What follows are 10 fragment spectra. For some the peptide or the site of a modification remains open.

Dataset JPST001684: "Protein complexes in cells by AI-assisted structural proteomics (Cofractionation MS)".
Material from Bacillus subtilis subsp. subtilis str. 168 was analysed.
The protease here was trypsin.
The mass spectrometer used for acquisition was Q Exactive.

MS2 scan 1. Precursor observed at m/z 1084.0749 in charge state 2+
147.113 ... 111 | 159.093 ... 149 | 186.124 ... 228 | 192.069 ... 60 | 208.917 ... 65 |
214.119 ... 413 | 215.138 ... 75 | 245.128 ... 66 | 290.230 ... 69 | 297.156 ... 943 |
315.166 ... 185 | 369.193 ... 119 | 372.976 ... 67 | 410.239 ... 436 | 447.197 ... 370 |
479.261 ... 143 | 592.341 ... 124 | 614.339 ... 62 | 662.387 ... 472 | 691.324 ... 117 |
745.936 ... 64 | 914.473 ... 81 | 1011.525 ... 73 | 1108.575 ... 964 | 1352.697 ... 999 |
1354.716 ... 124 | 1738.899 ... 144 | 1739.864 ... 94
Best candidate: NVTIWSLPFPPHDPVFTAK selected as M+1
Posterior probability: 99%
Mods: none
Matched intensity: 85%
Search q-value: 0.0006
Organism: Bacillus subtilis
Peaks accounted for:
147.113 ... 111 y1 | 159.093 ... 149 imm. W | 186.124 ... 228 a2 | 192.069 ... 60 n/a | 208.917 ... 65 n/a |
214.119 ... 413 b2 | 215.138 ... 75 internal TI | 245.128 ... 66 internal PF | 290.230 ... 69 n/a | 297.156 ... 943 b3-H2O |
315.166 ... 185 b3 | 369.193 ... 119 n/a | 372.976 ... 67 n/a | 410.239 ... 436 b4-H2O | 447.197 ... 370 internal PPHD |
479.261 ... 143 n/a | 592.341 ... 124 n/a | 614.339 ... 62 n/a | 662.387 ... 472 y6 | 691.324 ... 117 internal PFPPHD |
745.936 ... 64 n/a | 914.473 ... 81 y8 | 1011.525 ... 73 y9 | 1108.575 ... 964 y10 | 1352.697 ... 999 y12 |
1354.716 ... 124 n/a | 1738.899 ... 144 y15 | 1739.864 ... 94 n/a

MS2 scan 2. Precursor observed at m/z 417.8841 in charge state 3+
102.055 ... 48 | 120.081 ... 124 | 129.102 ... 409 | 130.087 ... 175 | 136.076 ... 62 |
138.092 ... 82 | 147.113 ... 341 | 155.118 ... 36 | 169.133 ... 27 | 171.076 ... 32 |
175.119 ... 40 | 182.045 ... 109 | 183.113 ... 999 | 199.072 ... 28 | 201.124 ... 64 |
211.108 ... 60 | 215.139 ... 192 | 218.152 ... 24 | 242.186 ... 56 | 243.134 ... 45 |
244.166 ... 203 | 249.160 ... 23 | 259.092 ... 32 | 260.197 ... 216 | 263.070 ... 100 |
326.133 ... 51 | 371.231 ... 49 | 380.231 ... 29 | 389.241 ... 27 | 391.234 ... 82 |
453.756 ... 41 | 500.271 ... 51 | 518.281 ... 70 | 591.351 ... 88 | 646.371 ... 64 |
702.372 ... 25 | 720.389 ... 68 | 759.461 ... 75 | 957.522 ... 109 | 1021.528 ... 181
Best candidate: EVDM(+15.99)LKEELK selected as M+2
Posterior probability: 99%
Mods: oxidation on M4
Matched intensity: 47%
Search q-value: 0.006
Organism: Bacillus subtilis
Peaks accounted for:
102.055 ... 48 a1 | 120.081 ... 124 n/a | 129.102 ... 409 y1-H2O | 130.087 ... 175 y1-NH3 | 136.076 ... 62 n/a |
138.092 ... 82 n/a | 147.113 ... 341 y1 | 155.118 ... 36 n/a | 169.133 ... 27 n/a | 171.076 ... 32 n/a |
175.119 ... 40 n/a | 182.045 ... 109 n/a | 183.113 ... 999 n/a | 199.072 ... 28 n/a | 201.124 ... 64 a2 |
211.108 ... 60 b2-H2O | 215.139 ... 192 n/a | 218.152 ... 24 n/a | 242.186 ... 56 y2-H2O | 243.134 ... 45 n/a |
244.166 ... 203 n/a | 249.160 ... 23 n/a | 259.092 ... 32 n/a | 260.197 ... 216 y2 | 263.070 ... 100 n/a |
326.133 ... 51 b3-H2O | 371.231 ... 49 y3-H2O | 380.231 ... 29 y6²⁺ | 389.241 ... 27 y3 | 391.234 ... 82 n/a |
453.756 ... 41 y7²⁺ | 500.271 ... 51 y4-H2O | 518.281 ... 70 y4 | 591.351 ... 88 n/a | 646.371 ... 64 y5 |
702.372 ... 25 n/a | 720.389 ... 68 n/a | 759.461 ... 75 y6 | 957.522 ... 109 y8-CH4SO | 1021.528 ... 181 y8

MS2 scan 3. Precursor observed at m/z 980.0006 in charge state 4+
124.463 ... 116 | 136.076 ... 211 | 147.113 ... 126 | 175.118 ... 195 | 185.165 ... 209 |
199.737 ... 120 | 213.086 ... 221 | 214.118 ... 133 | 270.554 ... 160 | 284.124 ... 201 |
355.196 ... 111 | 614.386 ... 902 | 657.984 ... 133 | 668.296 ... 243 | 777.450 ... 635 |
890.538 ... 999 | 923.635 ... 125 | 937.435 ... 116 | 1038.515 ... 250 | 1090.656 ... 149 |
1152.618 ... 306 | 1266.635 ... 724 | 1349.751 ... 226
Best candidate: RHMQN(+0.98)GVTLIDPMNTYISPDAVIGSDTVIYPGTVIK
Posterior probability: 85%
Other possibilities: RHMQ(+0.98)NGVTLIDPMNTYISPDAVIGSDTVIYPGTVIK, probability 5%
Mods: deamidation on N5
Matched intensity: 74%
Organism: Bacillus subtilis
Peaks accounted for for the leading candidate:
124.463 ... 116 n/a | 136.076 ... 211 imm. Y | 147.113 ... 126 y1 | 175.118 ... 195 n/a | 185.165 ... 209 n/a |
199.737 ... 120 n/a | 213.086 ... 221 internal DP | 214.118 ... 133 n/a | 270.554 ... 160 n/a | 284.124 ... 201 internal PDA |
355.196 ... 111 n/a | 614.386 ... 902 y6 | 657.984 ... 133 n/a | 668.296 ... 243 b5 | 777.450 ... 635 y7 |
890.538 ... 999 y8 | 923.635 ... 125 n/a | 937.435 ... 116 n/a | 1038.515 ... 250 b9 | 1090.656 ... 149 y10 |
1152.618 ... 306 n/a | 1266.635 ... 724 b11 | 1349.751 ... 226 y13

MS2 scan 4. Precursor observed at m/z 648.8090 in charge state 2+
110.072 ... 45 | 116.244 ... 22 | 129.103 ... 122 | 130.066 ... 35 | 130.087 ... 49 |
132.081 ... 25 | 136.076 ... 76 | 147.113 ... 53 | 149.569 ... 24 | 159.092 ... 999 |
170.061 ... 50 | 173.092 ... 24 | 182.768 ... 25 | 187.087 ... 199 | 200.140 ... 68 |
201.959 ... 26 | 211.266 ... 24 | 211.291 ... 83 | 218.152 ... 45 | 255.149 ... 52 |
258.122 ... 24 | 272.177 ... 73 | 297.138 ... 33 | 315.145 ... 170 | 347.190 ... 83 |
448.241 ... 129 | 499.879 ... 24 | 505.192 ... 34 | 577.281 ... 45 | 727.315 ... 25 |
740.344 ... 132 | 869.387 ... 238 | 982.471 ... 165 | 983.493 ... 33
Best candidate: unknown

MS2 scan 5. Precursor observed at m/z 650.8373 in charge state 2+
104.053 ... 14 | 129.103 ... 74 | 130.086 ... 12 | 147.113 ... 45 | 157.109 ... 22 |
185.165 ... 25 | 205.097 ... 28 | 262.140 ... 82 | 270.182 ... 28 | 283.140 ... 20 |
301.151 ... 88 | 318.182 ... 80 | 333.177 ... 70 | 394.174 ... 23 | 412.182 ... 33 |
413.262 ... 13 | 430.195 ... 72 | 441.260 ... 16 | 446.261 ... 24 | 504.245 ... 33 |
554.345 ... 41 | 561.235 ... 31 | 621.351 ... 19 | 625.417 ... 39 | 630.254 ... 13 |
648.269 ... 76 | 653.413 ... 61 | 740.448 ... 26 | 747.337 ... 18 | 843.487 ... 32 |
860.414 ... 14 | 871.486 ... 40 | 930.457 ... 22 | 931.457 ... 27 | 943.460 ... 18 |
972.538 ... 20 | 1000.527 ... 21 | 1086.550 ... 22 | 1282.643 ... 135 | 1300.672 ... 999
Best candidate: RQGVLVSMEN(-17.03)GK
Posterior probability: 75%
Peaks accounted for:
104.053 ... 14 imm. M | 129.103 ... 74 y1-H2O | 130.086 ... 12 y1-NH3 | 147.113 ... 45 y1 | 157.109 ... 22 n/a |
185.165 ... 25 n/a | 205.097 ... 28 n/a | 262.140 ... 82 n/a | 270.182 ... 28 internal GVL | 283.140 ... 20 y3-H2O |
301.151 ... 88 y3 | 318.182 ... 80 n/a | 333.177 ... 70 n/a | 394.174 ... 23 n/a | 412.182 ... 33 y4-H2O |
413.262 ... 13 a4 | 430.195 ... 72 y4 | 441.260 ... 16 b4 | 446.261 ... 24 n/a | 504.245 ... 33 n/a |
554.345 ... 41 b5 | 561.235 ... 31 y5 | 621.351 ... 19 n/a | 625.417 ... 39 a6 | 630.254 ... 13 y6-H2O |
648.269 ... 76 y6 | 653.413 ... 61 b6 | 740.448 ... 26 b7 | 747.337 ... 18 y7 | 843.487 ... 32 a8 |
860.414 ... 14 y8 | 871.486 ... 40 b8 | 930.457 ... 22 n/a | 931.457 ... 27 n/a | 943.460 ... 18 n/a |
972.538 ... 20 a9 | 1000.527 ... 21 b9 | 1086.550 ... 22 n/a | 1282.643 ... 135 n/a | 1300.672 ... 999 prec

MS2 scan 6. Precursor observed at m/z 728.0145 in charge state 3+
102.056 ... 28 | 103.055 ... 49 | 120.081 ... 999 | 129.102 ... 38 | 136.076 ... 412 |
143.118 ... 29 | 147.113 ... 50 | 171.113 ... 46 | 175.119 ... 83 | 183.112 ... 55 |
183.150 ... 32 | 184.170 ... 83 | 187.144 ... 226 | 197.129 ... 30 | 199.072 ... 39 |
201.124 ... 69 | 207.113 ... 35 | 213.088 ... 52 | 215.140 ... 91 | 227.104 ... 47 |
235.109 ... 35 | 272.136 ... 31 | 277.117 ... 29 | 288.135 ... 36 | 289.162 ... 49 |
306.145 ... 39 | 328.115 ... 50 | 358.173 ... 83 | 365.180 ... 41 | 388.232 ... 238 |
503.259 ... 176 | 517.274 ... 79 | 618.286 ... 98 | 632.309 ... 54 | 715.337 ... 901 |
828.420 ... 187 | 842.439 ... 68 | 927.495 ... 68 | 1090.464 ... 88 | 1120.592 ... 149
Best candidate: TLSNE(+14.02)EGFESFVIPDDVGGR
Posterior probability: 10%
Other possibilities: TLSNEE(+14.02)GFESFVIPDDVGGR, probability 10%; TLSNEEGFE(+14.02)SFVIPDDVGGR, probability 10%
Peaks accounted for for the leading candidate:
102.056 ... 28 imm. E | 103.055 ... 49 n/a | 120.081 ... 999 imm. F | 129.102 ... 38 n/a | 136.076 ... 412 n/a |
143.118 ... 29 n/a | 147.113 ... 50 n/a | 171.113 ... 46 n/a | 175.119 ... 83 y1 | 183.112 ... 55 internal LS-H2O |
183.150 ... 32 n/a | 184.170 ... 83 n/a | 187.144 ... 226 a2 | 197.129 ... 30 b2-H2O | 199.072 ... 39 n/a |
201.124 ... 69 internal LS | 207.113 ... 35 internal SF-CO | 213.088 ... 52 internal PD | 215.140 ... 91 b2 | 227.104 ... 47 n/a |
235.109 ... 35 internal SF | 272.136 ... 31 y3-NH3 | 277.117 ... 29 internal FE | 288.135 ... 36 n/a | 289.162 ... 49 y3 |
306.145 ... 39 n/a | 328.115 ... 50 internal PDD | 358.173 ... 83 y7²⁺ | 365.180 ... 41 n/a | 388.232 ... 238 y4 |
503.259 ... 176 y5 | 517.274 ... 79 n/a | 618.286 ... 98 y6 | 632.309 ... 54 n/a | 715.337 ... 901 y7 |
828.420 ... 187 y8 | 842.439 ... 68 n/a | 927.495 ... 68 y9 | 1090.464 ... 88 b10-H2O | 1120.592 ... 149 n/a

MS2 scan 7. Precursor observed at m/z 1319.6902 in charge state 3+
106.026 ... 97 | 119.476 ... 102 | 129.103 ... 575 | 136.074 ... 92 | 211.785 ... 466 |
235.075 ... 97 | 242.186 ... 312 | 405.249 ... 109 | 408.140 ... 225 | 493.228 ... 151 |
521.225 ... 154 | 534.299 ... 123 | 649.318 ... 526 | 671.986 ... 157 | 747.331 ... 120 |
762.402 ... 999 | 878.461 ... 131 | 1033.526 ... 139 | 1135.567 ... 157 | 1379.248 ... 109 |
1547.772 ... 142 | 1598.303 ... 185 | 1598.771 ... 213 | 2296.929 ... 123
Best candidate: LKYEDIPEFPVSTVEGHAGQLVLGTLEGVSVIAM(+15.99)QGR selected as M+1
Posterior probability: 55%
Peaks accounted for:
106.026 ... 97 n/a | 119.476 ... 102 n/a | 129.103 ... 575 n/a | 136.074 ... 92 imm. Y | 211.785 ... 466 n/a |
235.075 ... 97 n/a | 242.186 ... 312 b2 | 405.249 ... 109 b3 | 408.140 ... 225 internal YED | 493.228 ... 151 n/a |
521.225 ... 154 internal YEDI | 534.299 ... 123 n/a | 649.318 ... 526 b5 | 671.986 ... 157 n/a | 747.331 ... 120 n/a |
762.402 ... 999 b6 | 878.461 ... 131 n/a | 1033.526 ... 139 n/a | 1135.567 ... 157 b9 | 1379.248 ... 109 n/a |
1547.772 ... 142 n/a | 1598.303 ... 185 n/a | 1598.771 ... 213 n/a | 2296.929 ... 123 n/a

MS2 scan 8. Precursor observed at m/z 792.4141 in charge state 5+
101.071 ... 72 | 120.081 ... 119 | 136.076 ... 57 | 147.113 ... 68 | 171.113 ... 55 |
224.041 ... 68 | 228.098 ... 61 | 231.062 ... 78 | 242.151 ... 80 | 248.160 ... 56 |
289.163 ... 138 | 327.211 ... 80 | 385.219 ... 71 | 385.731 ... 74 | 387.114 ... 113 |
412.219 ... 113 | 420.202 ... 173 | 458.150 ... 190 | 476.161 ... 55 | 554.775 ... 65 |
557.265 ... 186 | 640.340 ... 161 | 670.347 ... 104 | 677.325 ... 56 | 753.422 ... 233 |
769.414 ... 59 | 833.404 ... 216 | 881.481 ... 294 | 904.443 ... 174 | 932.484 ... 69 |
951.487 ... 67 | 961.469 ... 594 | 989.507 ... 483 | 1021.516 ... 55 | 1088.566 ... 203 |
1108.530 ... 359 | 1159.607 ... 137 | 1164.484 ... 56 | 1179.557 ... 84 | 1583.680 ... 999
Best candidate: IGRPSELQTSGGGSDANVIAGHGIPTVNLAVGYE(+14.02)QIHTK
Posterior probability: 35%
Peaks accounted for:
101.071 ... 72 imm. Q | 120.081 ... 119 n/a | 136.076 ... 57 imm. Y | 147.113 ... 68 y1 | 171.113 ... 55 b2 |
224.041 ... 68 n/a | 228.098 ... 61 n/a | 231.062 ... 78 n/a | 242.151 ... 80 internal IAG | 248.160 ... 56 y2 |
289.163 ... 138 n/a | 327.211 ... 80 b3 | 385.219 ... 71 y3 | 385.731 ... 74 n/a | 387.114 ... 113 n/a |
412.219 ... 113 internal PTVN | 420.202 ... 173 n/a | 458.150 ... 190 n/a | 476.161 ... 55 n/a | 554.775 ... 65 n/a |
557.265 ... 186 n/a | 640.340 ... 161 b6 | 670.347 ... 104 n/a | 677.325 ... 56 n/a | 753.422 ... 233 b7 |
769.414 ... 59 y6 | 833.404 ... 216 n/a | 881.481 ... 294 b8 | 904.443 ... 174 n/a | 932.484 ... 69 y7 |
951.487 ... 67 n/a | 961.469 ... 594 n/a | 989.507 ... 483 y8 | 1021.516 ... 55 n/a | 1088.566 ... 203 y9 |
1108.530 ... 359 n/a | 1159.607 ... 137 y10 | 1164.484 ... 56 n/a | 1179.557 ... 84 n/a | 1583.680 ... 999 n/a

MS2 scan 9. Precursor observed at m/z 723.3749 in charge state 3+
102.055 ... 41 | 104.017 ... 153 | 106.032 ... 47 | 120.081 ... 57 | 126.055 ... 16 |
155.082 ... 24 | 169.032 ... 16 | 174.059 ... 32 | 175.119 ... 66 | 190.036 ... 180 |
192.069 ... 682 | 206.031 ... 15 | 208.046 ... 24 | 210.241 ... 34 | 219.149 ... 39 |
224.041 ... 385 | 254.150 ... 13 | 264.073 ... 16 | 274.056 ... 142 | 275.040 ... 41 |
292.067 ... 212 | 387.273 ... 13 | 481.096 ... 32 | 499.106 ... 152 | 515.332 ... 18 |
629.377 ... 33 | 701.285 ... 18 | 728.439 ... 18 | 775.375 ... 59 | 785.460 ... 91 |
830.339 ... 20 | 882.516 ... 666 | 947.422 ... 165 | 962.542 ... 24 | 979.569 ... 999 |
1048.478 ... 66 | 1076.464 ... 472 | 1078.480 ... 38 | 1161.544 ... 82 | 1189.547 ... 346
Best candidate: VFNRE(+14.02)DGDELPPGVNQLVR
Posterior probability: 45%
Other possibilities: VFNR(+14.02)EDGDELPPGVNQLVR, probability 25%; VFNRED(+14.02)GDELPPGVNQLVR, probability 20%
Organism: Bacillus subtilis
Peaks accounted for for the leading candidate:
102.055 ... 41 imm. E | 104.017 ... 153 n/a | 106.032 ... 47 n/a | 120.081 ... 57 imm. F | 126.055 ... 16 n/a |
155.082 ... 24 internal PG | 169.032 ... 16 n/a | 174.059 ... 32 n/a | 175.119 ... 66 y1 | 190.036 ... 180 n/a |
192.069 ... 682 n/a | 206.031 ... 15 n/a | 208.046 ... 24 n/a | 210.241 ... 34 n/a | 219.149 ... 39 a2 |
224.041 ... 385 n/a | 254.150 ... 13 internal PGV | 264.073 ... 16 n/a | 274.056 ... 142 n/a | 275.040 ... 41 n/a |
292.067 ... 212 n/a | 387.273 ... 13 y3 | 481.096 ... 32 n/a | 499.106 ... 152 n/a | 515.332 ... 18 y4 |
629.377 ... 33 y5 | 701.285 ... 18 n/a | 728.439 ... 18 y6 | 775.375 ... 59 b6 | 785.460 ... 91 y7 |
830.339 ... 20 n/a | 882.516 ... 666 y8 | 947.422 ... 165 b8 | 962.542 ... 24 y9-NH3 | 979.569 ... 999 y9 |
1048.478 ... 66 n/a | 1076.464 ... 472 b9 | 1078.480 ... 38 n/a | 1161.544 ... 82 n/a | 1189.547 ... 346 b10

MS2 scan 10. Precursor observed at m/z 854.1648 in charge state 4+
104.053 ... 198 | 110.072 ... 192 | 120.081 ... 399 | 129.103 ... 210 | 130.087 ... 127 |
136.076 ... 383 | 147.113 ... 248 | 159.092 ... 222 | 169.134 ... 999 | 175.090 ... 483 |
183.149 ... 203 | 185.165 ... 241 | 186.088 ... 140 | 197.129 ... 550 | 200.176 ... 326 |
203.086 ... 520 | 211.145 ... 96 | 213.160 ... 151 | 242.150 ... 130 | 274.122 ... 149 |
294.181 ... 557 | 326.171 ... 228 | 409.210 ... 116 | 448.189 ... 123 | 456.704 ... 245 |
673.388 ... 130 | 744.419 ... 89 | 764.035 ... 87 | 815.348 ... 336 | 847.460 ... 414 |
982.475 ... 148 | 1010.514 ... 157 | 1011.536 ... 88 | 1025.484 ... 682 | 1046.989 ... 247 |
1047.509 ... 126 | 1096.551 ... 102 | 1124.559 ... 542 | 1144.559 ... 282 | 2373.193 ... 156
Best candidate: WFTHNEPIVPVEGGYLYDFHYPNKVDFK selected as M+2
Posterior probability: 45%
Other possibilities: WFTHNEPIVPVEGGYLYDFHYPN(+0.98)KVDFK selected as M+1, probability 45%
Organism: Bacillus subtilis
Peaks accounted for for the leading candidate:
104.053 ... 198 n/a | 110.072 ... 192 imm. H | 120.081 ... 399 imm. F | 129.103 ... 210 y1-H2O | 130.087 ... 127 y1-NH3 |
136.076 ... 383 imm. Y | 147.113 ... 248 y1 | 159.092 ... 222 imm. W | 169.134 ... 999 internal VP-CO | 175.090 ... 483 n/a |
183.149 ... 203 internal PI-CO | 185.165 ... 241 internal IV-CO | 186.088 ... 140 n/a | 197.129 ... 550 internal VP | 200.176 ... 326 n/a |
203.086 ... 520 n/a | 211.145 ... 96 internal PI | 213.160 ... 151 internal IV | 242.150 ... 130 n/a | 274.122 ... 149 n/a |
294.181 ... 557 y2 | 326.171 ... 228 internal PVE | 409.210 ... 116 y3 | 448.189 ... 123 b7-NH3²⁺ | 456.704 ... 245 b7²⁺ |
673.388 ... 130 n/a | 744.419 ... 89 n/a | 764.035 ... 87 n/a | 815.348 ... 336 b6 | 847.460 ... 414 y7 |
982.475 ... 148 n/a | 1010.514 ... 157 n/a | 1011.536 ... 88 n/a | 1025.484 ... 682 b8 | 1046.989 ... 247 n/a |
1047.509 ... 126 n/a | 1096.551 ... 102 n/a | 1124.559 ... 542 b9 | 1144.559 ... 282 y19²⁺ | 2373.193 ... 156 n/a